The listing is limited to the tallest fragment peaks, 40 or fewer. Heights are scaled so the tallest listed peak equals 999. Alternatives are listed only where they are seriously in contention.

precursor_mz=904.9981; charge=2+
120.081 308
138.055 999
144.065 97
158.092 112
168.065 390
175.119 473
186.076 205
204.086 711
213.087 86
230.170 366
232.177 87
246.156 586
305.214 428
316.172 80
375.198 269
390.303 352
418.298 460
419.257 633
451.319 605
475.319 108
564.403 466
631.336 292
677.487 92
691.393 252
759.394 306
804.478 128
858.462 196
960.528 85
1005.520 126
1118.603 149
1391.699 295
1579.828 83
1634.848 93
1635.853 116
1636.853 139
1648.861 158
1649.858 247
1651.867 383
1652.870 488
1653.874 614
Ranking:
1. [TMTpro]-IGSEISSLTLEEAR, probability 0.99
Mods: a TMTpro tag on the N-terminus
Elemental formula: C71[13C]7H134N18[15N]2O28
Explained intensity: 32%
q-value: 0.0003
Residues whose order the peaks leave open: S3-E4, S6-E11
Peak annotations: y(1) +R 175.119 | y(2) +A 246.156 | y(3) +E 375.198 | y(9) 1005.520 | y(10) +I 1118.603 | y(13) +GSE 1391.699 | b(1) +[TMTpro]-I 418.298 | b(2) +G 475.319 | b(4) +SE 691.393 | b(5) +I 804.478 | y(1)-NH3 158.092 | b(7)-H2O 960.528 | a(1) 390.303 | cleaved tag 305.214

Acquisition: Derived from Arabidopsis thaliana. Sample conditions: material: seedlings; medium: MS solid medium. Enzymatic digestion was performed using trypsin. Fragmentation was carried out by HCD, with Q Exactive HF as the instrument.